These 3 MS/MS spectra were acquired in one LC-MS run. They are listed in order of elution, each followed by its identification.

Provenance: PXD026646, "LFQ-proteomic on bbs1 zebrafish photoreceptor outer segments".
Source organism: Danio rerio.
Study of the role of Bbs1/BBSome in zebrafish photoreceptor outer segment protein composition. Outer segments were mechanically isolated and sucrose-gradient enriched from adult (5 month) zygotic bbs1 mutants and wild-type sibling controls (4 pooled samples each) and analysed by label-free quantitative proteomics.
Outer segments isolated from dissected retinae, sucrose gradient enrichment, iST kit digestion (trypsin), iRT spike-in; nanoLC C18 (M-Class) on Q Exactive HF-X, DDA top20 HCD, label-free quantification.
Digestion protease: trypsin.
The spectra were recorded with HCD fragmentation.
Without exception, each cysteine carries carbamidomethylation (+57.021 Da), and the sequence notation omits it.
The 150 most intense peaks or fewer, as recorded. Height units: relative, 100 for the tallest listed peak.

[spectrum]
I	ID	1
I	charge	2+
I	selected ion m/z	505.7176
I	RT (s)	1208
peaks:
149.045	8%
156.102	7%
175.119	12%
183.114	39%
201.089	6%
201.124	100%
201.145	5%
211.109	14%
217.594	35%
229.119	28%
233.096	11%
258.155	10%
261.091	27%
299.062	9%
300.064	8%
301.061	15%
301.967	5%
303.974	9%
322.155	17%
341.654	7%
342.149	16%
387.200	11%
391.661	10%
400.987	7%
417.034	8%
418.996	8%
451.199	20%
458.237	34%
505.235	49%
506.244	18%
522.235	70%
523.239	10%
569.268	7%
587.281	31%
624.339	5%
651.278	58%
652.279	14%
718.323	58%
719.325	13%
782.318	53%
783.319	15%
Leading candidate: EVMEAEM[Oxidation]R, probability 99%
Precursor mass error: -0.2 ppm
Bond coverage: 6 of 7
Fragment assignments:
175.12	y1
201.09	internal-EA
201.12	a2
211.11	b2-H2O
229.12	b2
233.10	internal-ME-CO
258.16	y2-CH4SO
261.09	internal-ME
322.16	y2
342.15	b3-H2O
387.20	y3-CH4SO
391.66	y6 2+
451.20	y3
458.24	y4-CH4SO
522.24	y4
523.24	y4 isotope
587.28	y5-CH4SO
651.28	y5
652.28	y5 isotope
718.32	y6-CH4SO
719.33	y6-CH4SO isotope
782.32	y6
783.32	y6 isotope

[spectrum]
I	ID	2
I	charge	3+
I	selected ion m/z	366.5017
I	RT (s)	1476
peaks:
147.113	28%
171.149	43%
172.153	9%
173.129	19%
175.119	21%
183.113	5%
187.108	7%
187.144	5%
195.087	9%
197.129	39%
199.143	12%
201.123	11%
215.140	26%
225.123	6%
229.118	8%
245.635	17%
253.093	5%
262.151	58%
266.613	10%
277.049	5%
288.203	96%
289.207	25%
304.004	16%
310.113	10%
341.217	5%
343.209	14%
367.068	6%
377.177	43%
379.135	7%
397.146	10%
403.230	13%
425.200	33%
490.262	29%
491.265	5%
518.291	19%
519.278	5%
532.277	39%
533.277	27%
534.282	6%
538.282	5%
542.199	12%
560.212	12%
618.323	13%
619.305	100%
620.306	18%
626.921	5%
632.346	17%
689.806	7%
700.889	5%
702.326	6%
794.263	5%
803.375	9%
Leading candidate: GHDSYIYDK, probability 90%
Precursor mass error: +0.7 ppm
Bond coverage: 6 of 8
Fragment assignments:
147.11	y1
195.09	b2
310.11	b3
379.14	b4-H2O
397.15	b4
425.20	y3
538.28	y4
542.20	b5-H2O
560.21	b5

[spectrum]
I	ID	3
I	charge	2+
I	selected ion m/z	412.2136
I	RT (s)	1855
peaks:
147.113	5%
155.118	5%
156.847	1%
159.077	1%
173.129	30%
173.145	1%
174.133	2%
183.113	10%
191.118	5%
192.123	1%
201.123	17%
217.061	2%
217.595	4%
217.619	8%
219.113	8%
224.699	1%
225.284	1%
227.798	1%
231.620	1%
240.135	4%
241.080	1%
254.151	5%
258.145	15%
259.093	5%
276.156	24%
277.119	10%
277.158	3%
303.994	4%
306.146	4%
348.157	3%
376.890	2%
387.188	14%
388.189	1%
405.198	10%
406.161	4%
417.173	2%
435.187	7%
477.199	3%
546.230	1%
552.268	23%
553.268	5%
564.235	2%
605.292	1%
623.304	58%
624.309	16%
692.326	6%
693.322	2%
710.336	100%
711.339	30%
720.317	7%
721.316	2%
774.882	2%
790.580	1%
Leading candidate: LSAFEEK, probability 99%
Precursor mass error: +0.4 ppm
Bond coverage: 6 of 6
Fragment assignments:
147.11	y1
159.08	internal-SA
173.13	a2
174.13	a2 isotope
183.11	b2-H2O
191.12	internal-AF-CO
192.12	internal-AF-CO isotope
201.12	b2
219.11	internal-AF
241.08	internal-EE-H2O
254.15	b3-H2O
258.15	y2-H2O
259.09	internal-EE
276.16	y2
277.12	internal-FE
277.16	y2 isotope
306.15	internal-SAF
348.16	internal-AFE
387.19	y3-H2O
388.19	y3-H2O isotope
405.20	y3
406.16	internal-FEE
435.19	internal-SAFE
477.20	internal-AFEE
552.27	y4
553.27	y4 isotope
605.29	y5-H2O
623.30	y5
624.31	y5 isotope
692.33	y6-H2O
710.34	y6
711.34	y6 isotope